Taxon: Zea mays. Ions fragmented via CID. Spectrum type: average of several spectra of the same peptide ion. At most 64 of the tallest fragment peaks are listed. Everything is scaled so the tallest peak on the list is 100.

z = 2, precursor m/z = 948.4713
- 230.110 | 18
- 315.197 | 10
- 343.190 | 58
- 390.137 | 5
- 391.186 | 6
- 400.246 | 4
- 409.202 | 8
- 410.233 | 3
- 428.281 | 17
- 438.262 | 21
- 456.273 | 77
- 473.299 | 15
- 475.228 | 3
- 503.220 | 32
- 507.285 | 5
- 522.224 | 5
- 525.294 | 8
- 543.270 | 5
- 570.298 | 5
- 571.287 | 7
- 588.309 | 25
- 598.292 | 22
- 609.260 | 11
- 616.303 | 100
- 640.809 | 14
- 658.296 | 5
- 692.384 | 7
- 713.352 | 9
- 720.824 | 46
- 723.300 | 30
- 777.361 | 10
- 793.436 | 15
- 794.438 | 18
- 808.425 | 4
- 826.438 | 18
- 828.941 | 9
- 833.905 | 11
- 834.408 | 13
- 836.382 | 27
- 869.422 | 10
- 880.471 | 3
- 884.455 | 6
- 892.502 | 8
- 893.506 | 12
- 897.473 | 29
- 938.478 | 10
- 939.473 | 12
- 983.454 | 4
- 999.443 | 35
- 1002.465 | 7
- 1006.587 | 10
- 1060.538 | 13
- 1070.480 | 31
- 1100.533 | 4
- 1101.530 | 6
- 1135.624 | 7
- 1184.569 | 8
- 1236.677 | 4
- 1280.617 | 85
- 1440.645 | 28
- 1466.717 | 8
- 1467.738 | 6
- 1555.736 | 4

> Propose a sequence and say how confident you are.
SAALLC[Carbamidomethyl]PIAYLNSMESR
Match probability: 0.99
Alternative assignments: n/a

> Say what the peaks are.
y3+ (391.186), y4+ (522.224), y5+ (609.260), y6+ (723.300), y7+ (836.382), y8+ (999.443), y9+ (1070.480), y11+ (1280.617), y11++ (640.809), y12+ (1440.645), y12++ (720.824), y13++ (777.361), y14++ (833.905), y15++ (869.422), b3+ (230.110), b4+ (343.190), b5+ (456.273), b6+ (616.303), b7+ (713.352), b8+ (826.438), b9+ (897.473), b10+ (1060.538), b5-H2O+ (438.262), b6-H2O+ (598.292), b8-H2O+ (808.425), a4+ (315.197), a5+ (428.281), a6+ (588.309), y14++ M+1 (834.408)

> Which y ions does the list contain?
y3, y4, y5, y6, y7, y8, y9, y11, y12, y13, y14 and y15.